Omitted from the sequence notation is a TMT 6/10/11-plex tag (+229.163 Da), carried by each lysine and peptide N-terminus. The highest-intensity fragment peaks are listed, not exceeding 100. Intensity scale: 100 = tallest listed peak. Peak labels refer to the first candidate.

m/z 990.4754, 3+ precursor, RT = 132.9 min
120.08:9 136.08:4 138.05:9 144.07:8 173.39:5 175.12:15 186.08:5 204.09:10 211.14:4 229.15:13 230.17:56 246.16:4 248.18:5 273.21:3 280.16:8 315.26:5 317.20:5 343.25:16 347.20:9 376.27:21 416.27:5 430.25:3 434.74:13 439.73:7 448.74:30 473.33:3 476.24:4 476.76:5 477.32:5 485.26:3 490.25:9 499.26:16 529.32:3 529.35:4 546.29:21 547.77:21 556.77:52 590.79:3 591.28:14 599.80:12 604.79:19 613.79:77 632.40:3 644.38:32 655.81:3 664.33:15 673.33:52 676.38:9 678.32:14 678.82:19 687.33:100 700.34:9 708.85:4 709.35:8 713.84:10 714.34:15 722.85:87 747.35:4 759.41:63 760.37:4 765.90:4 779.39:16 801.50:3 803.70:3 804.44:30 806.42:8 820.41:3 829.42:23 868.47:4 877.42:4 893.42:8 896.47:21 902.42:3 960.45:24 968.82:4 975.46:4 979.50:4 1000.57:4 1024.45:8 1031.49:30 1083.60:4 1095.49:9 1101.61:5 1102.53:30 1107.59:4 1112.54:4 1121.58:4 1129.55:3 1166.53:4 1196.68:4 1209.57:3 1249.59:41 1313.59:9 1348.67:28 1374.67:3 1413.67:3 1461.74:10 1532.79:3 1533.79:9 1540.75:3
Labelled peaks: 120.08 (imm. F); 175.12 (y_1); 230.17 (intact tag); 246.16 (y_2); 317.20 (b_1); 347.20 (y_3); 416.27 (b_2); 439.73 (b_6-H2O++); 448.74 (b_6++); 476.24 (y_4); 490.25 (b_7-H2O++); 499.26 (b_7++); 529.35 (b_3); 547.77 (b_8-H2O++); 556.77 (b_8++); 604.79 (b_9-H2O++); 613.79 (b_9++); 644.38 (b_4); 678.32 (b_10-H2O++); 678.82 (b_10-H2O++ isotope); 687.33 (b_10++); 713.84 (b_11-H2O++); 714.34 (b_11-NH3++); 722.85 (b_11++); 759.41 (b_5); 779.39 (b_12++); 820.41 (b_13-NH3++); 829.42 (y_8-CH4SO); 868.47 (a_6); 893.42 (y_8); 896.47 (b_6); 960.45 (y_9-CH4SO); 979.50 (b_7-H2O); 1024.45 (y_9); 1031.49 (y_10-CH4SO); 1095.49 (y_10); 1102.53 (y_11-CH4SO); 1112.54 (b_8); 1166.53 (y_11); 1249.59 (y_12-CH4SO); 1313.59 (y_12); 1348.67 (y_13-CH4SO); 1461.74 (y_14-CH4SO); 1532.79 (y_15-CH4SO); 1540.75 (b_12-NH3)
Candidate sequences: {"SVLDDHTDNFAIVFAAMGVNM[Oxidation]ETAR": "65%", "SVLDDHTDNFAIVFAAM[Oxidation]GVNMETAR": "25%"}
The fragments leave the site open.
Protein: V-type proton ATPase subunit B (Vha55, P31409)
Measured neutral mass: 2968.404 Da

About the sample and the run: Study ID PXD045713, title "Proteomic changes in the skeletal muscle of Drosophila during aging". Species of origin: Drosophila melanogaster. Recorded for this sample: run type: fraction series; strain: w1118; material: thorax (skeletal muscle), male; mixed conditions: age 1 week and 8 weeks; fraction: 1. For digestion, trypsin was used. Spectra were recorded on Orbitrap Fusion using HCD fragmentation.